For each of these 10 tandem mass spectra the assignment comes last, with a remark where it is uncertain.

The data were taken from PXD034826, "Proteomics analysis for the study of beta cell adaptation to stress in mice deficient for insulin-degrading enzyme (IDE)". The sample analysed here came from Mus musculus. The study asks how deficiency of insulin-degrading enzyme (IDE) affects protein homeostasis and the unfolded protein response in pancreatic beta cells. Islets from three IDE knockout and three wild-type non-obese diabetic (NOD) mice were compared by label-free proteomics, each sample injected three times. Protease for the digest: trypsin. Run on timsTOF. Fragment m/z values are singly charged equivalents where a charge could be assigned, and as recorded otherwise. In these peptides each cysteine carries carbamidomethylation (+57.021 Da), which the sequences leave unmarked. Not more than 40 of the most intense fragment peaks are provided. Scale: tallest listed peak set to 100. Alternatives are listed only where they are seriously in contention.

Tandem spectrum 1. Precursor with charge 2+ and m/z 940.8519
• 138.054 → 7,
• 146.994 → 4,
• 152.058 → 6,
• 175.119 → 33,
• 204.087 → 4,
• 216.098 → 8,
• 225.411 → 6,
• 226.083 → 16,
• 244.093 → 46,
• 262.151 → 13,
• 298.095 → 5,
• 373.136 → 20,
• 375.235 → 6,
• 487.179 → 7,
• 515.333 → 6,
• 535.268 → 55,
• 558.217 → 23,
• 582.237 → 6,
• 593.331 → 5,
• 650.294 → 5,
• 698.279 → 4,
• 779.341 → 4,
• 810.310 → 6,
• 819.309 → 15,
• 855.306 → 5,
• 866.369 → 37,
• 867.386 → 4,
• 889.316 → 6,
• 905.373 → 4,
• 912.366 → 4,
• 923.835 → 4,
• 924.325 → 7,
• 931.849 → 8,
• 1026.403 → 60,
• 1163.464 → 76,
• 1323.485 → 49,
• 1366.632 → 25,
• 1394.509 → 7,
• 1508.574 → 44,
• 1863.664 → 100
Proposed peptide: NEENACHCSEDCLSR (near certain, 99%)
Theoretical neutral mass: 1879.6883 Da
Stretches of unproven order: N1-E2
Fragment matches: y1 at 175.119, a2 at 216.098, b2-H2O at 226.083, b2 at 244.093, y2 at 262.151, int. CH at 298.095, b3 at 373.136, y3 at 375.235, b4 at 487.179, y4 at 535.268, b5 at 558.217, y9^2 at 582.237, y5 at 650.294, y6 at 779.341, y13-H2O^2 at 810.310, y13^2 at 819.309, b7 at 855.306, y7 at 866.369, precursor-H2O^2 at 931.849, y8 at 1026.403, y9 at 1163.464, y10 at 1323.485, y12 at 1508.574

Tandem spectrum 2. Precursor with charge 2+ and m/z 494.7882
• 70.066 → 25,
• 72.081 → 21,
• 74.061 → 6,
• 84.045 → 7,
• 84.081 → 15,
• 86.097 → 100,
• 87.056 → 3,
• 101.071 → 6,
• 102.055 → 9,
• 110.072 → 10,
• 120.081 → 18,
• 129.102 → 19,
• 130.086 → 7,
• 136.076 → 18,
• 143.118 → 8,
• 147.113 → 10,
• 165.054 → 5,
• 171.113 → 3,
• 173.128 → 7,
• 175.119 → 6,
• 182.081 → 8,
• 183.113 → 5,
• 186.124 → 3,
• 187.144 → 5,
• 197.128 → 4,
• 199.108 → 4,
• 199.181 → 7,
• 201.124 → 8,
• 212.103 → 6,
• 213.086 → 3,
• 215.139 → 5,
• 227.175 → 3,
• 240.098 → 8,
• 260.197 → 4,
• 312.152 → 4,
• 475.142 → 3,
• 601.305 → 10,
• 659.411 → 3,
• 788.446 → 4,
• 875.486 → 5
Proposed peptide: LSELSAQLK (near certain, 99%)
Theoretical neutral mass: 987.5601 Da
Stretches of unproven order: L4-Q7
Fragment matches: imm(E-H2O) at 84.045, imm(K-NH3) at 84.081, imm(L/I) at 86.097, imm(Q) at 101.071, imm(E) at 102.055, y1-H2O at 129.102, y1-NH3 at 130.086, y1 at 147.113, a2 at 173.128, b2-H2O at 183.113, b2 at 201.124, y2 at 260.197, b3-H2O at 312.152, y6 at 659.411, y7 at 788.446, y8 at 875.486

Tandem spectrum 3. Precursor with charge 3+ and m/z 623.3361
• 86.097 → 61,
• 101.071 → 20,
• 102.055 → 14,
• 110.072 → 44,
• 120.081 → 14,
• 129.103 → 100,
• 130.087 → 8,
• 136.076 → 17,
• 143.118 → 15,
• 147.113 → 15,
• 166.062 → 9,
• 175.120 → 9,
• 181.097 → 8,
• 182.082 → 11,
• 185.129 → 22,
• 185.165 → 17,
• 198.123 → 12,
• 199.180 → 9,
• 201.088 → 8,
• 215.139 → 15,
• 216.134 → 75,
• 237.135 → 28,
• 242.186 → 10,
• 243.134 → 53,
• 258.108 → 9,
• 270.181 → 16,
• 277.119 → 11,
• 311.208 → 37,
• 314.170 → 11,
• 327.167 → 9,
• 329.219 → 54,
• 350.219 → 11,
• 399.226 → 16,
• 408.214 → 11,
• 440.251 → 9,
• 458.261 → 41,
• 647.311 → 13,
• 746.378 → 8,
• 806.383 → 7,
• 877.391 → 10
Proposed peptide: VHLIGHSLGAHVAGEAGSR (very likely, 90%)
Theoretical neutral mass: 1866.9813 Da
Stretches of unproven order: V1-H2, I4-H11, A13-S18
Fragment matches: imm(L/I) at 86.097, imm(E) at 102.055, imm(H) at 110.072, y1 at 175.120, b2 at 237.135, b3 at 350.219, y7 at 647.311, y8 at 746.378

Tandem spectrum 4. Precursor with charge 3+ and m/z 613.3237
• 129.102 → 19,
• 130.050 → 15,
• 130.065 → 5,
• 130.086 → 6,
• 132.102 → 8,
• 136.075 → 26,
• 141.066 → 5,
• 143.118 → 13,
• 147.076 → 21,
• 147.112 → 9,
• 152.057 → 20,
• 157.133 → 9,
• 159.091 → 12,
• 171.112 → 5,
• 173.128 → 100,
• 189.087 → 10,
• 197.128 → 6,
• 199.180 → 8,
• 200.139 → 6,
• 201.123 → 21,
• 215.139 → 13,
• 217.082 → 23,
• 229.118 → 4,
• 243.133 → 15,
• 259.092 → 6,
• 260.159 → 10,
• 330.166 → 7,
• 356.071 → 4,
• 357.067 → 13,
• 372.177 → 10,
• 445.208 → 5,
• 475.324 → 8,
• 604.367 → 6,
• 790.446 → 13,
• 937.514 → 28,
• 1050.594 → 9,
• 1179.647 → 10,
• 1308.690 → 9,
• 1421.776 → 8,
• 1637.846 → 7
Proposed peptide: EELEPAGWRARLPEGK (toss-up, 60%)
Fragment matches: y1-H2O at 129.102, y1-NH3 at 130.086, y1 at 147.112, imm(W) at 159.091, b2 at 259.092, b3 at 372.177, y14^2 at 790.446

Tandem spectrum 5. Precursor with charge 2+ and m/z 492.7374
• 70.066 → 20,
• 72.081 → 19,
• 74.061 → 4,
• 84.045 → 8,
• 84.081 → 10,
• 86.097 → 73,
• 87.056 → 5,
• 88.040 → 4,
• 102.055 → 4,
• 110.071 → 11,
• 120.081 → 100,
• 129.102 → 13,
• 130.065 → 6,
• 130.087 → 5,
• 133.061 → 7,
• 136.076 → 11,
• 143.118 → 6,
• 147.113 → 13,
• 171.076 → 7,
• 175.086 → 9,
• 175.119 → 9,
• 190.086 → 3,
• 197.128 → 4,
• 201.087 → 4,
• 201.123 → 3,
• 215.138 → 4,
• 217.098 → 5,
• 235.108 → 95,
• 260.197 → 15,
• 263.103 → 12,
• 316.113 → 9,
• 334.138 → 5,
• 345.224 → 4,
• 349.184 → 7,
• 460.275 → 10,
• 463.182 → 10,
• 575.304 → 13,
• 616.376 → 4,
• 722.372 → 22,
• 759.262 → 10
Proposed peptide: DFFDAEIK (near certain, 99%)
Theoretical neutral mass: 983.4600 Da
Stretches of unproven order: D1-F2, A5-E6
Fragment matches: imm(E-H2O) at 84.045, imm(K-NH3) at 84.081, imm(L/I) at 86.097, a1 at 88.040, imm(E) at 102.055, imm(F) at 120.081, y1-H2O at 129.102, y1-NH3 at 130.087, y1 at 147.113, int. AE at 201.087, a2 at 235.108, y2 at 260.197, b2 at 263.103, int. DAE at 316.113, int. FDA at 334.138, y4 at 460.275, int. FDAE at 463.182, y5 at 575.304, y6 at 722.372

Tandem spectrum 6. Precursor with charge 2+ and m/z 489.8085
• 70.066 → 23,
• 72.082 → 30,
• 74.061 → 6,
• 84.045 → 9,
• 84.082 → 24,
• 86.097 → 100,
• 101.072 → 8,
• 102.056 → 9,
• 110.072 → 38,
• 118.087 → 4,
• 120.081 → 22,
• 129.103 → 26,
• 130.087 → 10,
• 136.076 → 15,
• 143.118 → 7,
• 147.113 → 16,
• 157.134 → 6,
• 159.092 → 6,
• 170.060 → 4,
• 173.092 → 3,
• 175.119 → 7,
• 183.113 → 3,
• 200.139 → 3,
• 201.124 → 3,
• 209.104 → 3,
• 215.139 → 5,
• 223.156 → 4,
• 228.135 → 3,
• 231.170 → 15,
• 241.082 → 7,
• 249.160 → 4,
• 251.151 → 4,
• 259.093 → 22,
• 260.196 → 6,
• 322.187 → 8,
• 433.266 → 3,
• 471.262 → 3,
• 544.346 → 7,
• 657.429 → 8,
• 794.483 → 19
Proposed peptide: LAHLGVQIK (near certain, 99%)
Theoretical neutral mass: 977.6022 Da
Stretches of unproven order: G5-Q7
Fragment matches: imm(V) at 72.082, imm(Q-NH3) at 84.045, imm(K-NH3) at 84.082, imm(L/I) at 86.097, imm(Q) at 101.072, imm(H) at 110.072, y1-H2O at 129.103, y1-NH3 at 130.087, y1 at 147.113, a2 at 157.134, int. VQ-CO at 200.139, int. AH at 209.104, int. HL-CO at 223.156, int. VQ at 228.135, int. HL at 251.151, y2 at 260.196, b3 at 322.187, y8^2 at 433.266, y5 at 544.346, y6 at 657.429, y7 at 794.483

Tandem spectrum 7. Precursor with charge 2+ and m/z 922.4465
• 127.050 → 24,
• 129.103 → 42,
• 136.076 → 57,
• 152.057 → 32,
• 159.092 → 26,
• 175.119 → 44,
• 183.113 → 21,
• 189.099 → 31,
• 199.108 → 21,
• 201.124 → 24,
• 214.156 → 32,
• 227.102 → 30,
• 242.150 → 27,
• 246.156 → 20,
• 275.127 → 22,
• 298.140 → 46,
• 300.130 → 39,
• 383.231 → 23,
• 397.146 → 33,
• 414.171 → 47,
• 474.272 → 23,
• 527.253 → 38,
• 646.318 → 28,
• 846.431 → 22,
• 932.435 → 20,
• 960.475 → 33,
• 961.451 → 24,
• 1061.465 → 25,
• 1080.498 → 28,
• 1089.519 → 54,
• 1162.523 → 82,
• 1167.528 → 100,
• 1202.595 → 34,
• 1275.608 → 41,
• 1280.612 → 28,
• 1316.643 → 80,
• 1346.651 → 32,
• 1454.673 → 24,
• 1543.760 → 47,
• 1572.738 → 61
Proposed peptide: LSAPEALTEEEQEELR (near certain, 99%)
Theoretical neutral mass: 1842.8847 Da
Stretches of unproven order: L1-S2, P4-E5, T8-E9, E10-L15
Fragment matches: y1 at 175.119, b2-H2O at 183.113, b2 at 201.124, int. APE at 298.140, y7 at 932.435, y9 at 1162.523, y10 at 1275.608, b12-H2O at 1280.612, y11 at 1346.651, y13 at 1572.738

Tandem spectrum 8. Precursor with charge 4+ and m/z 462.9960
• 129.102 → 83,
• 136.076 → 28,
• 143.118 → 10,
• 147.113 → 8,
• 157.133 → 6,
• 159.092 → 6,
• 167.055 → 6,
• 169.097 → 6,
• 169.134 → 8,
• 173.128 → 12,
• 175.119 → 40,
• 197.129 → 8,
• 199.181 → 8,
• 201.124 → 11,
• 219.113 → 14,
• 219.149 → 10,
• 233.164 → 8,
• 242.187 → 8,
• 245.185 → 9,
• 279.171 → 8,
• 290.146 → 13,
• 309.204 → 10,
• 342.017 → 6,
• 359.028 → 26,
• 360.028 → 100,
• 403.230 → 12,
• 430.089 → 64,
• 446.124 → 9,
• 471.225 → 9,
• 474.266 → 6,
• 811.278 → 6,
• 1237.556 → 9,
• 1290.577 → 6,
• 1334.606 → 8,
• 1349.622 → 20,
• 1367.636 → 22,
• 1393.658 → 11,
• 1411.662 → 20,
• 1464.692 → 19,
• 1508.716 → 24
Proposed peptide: KM[+15.9949]QMLKLDKENALDR (likely, 70%) / KMQM[+15.9949]LKLDKENAIDR (long shot, 15%) / KM[+15.9949]QMLKLDKENAIDR (long shot, 5%)
Fragment matches (first sequence): y1 at 175.119, y2 at 290.146, y3 at 403.230, y4 at 474.266

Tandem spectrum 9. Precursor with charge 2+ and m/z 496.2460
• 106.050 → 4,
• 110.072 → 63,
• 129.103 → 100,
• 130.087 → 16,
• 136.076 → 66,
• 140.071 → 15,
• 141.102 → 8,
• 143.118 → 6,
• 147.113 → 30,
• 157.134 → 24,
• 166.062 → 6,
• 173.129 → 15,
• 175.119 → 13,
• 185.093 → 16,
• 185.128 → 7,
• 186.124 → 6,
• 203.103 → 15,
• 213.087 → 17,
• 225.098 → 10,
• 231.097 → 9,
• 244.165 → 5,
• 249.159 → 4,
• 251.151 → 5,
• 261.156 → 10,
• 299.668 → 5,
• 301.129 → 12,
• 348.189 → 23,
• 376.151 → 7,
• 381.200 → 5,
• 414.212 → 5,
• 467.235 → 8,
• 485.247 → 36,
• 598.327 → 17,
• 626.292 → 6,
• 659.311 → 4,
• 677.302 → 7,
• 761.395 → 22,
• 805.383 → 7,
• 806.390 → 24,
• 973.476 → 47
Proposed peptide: ETYLHSNK (near certain, 99%)
Theoretical neutral mass: 990.4771 Da
Stretches of unproven order: E1-T2
Fragment matches: imm(H) at 110.072, y1-H2O at 129.103, y1-NH3 at 130.087, imm(Y) at 136.076, y1 at 147.113, a2 at 203.103, b2-H2O at 213.087, int. HS at 225.098, b2 at 231.097, int. LH at 251.151, y2 at 261.156, y5^2 at 299.668, y3 at 348.189, b3-H2O at 376.151, y6^2 at 381.200, int. YLH at 414.212, y4-H2O at 467.235, y4 at 485.247, y5 at 598.327, b5-H2O at 626.292, y6 at 761.395

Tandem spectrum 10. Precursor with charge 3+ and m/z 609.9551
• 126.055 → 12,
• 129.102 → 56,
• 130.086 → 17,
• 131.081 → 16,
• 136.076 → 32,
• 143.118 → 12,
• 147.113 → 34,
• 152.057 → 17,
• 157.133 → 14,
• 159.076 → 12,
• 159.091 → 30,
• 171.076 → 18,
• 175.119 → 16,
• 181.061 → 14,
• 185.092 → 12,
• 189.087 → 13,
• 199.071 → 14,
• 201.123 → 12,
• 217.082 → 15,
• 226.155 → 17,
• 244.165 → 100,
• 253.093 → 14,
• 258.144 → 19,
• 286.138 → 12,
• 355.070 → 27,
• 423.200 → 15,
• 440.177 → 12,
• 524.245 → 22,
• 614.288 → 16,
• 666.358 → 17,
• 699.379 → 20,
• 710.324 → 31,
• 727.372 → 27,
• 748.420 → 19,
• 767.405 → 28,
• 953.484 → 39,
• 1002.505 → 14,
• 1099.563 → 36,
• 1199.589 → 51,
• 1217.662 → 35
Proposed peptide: ESGTTDANVWTGLHDPK (very likely, 90%)
Theoretical neutral mass: 1826.8435 Da
Stretches of unproven order: E1-S2, G3-V9, G12-D15
Fragment matches: y1-H2O at 129.102, y1-NH3 at 130.086, y1 at 147.113, imm(W) at 159.091, a2 at 189.087, b2-H2O at 199.071, b2 at 217.082, y2-H2O at 226.155, y2 at 244.165, int. GLHD at 423.200, y6 at 666.358, y7 at 767.405, y8 at 953.484